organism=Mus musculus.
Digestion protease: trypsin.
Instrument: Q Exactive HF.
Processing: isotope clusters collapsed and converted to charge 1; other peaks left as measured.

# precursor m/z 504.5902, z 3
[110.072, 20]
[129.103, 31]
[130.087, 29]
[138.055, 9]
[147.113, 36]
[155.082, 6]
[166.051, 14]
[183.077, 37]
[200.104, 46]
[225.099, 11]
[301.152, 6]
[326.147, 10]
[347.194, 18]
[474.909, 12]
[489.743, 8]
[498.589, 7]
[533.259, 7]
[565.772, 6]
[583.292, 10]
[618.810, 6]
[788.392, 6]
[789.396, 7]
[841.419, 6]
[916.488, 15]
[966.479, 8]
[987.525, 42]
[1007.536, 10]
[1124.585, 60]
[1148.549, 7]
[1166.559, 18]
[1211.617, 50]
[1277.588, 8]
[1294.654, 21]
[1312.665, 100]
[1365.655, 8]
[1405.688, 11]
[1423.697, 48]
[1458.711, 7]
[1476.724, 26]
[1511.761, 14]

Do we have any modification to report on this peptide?
None.

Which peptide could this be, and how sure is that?
  AQTSHANLRADAEK (near certain)

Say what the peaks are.
  110.07 immonium H
  129.10 y1-H2O
  130.09 y1-NH3
  147.11 y1
  183.08 b2-NH3
  200.10 b2
  225.10 SH internal
  301.15 b3
  326.15 TSH internal
  347.19 y3
  498.59 prec-H2O 3+
  533.26 y5
  583.29 b11 2+
  618.81 b12 2+
  916.49 y8
  987.53 y9
  1124.59 y10
  1148.55 b11-NH3
  1211.62 y11
  1294.65 y12-H2O
  1312.67 y12
  1365.66 b13
  1423.70 y13-NH3
  1511.76 prec

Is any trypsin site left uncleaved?
1 missed: after R9.

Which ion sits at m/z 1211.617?
The peak at m/z 1211.617 belongs to y11, i.e. the last 11 residues (SHANLRADAEK), charge 1+.

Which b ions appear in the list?
b2, b3, b11, b12 and b13.

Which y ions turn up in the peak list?
y1, y3, y5, y8, y9, y10, y11 and y12.